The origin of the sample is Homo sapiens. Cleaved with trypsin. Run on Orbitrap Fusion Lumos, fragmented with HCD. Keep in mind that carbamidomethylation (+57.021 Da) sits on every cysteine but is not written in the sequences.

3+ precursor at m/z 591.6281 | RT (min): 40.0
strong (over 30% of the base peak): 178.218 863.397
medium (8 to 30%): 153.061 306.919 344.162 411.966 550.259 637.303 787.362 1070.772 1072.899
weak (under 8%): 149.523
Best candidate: LSGK[GG]PQNAPEGYQNR 0.60; or another sequence or form 0.40
Neutral mass: 1771.862 Da
Peak labels: 863.397 is y7, 637.303 is y5